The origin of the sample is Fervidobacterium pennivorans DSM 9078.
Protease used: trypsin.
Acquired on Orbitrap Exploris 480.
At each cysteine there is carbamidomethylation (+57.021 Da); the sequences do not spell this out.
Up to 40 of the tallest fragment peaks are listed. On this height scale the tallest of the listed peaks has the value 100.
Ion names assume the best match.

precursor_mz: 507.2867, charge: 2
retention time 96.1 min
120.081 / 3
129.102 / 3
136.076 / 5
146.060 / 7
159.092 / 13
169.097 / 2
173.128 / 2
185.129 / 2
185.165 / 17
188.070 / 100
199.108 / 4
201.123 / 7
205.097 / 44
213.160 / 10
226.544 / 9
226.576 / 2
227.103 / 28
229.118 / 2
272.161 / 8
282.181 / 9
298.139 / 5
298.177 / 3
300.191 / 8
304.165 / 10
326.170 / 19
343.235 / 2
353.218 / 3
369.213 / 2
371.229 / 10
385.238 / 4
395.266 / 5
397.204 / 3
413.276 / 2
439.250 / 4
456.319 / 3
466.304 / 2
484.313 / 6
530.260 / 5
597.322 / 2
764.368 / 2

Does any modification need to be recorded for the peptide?
None to report.

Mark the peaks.
* 205.097 = y1
* 304.165 = y2
* 530.260 = y4
* 213.160 = b2
* 300.191 = b3
* 413.276 = b4
* 484.313 = b5
* 282.181 = b3-H2O
* 395.266 = b4-H2O
* 466.304 = b5-H2O
* 185.165 = a2
* 456.319 = a5
* 272.161 = internal-SLA
* 298.139 = internal-APE
* 326.170 = internal-PEV
* 369.213 = internal-SLAP
* 371.229 = internal-VSLA
* 159.092 = W immonium

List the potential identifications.
IVSLAPEVW
How sure: firm, 99%
Close rivals: none close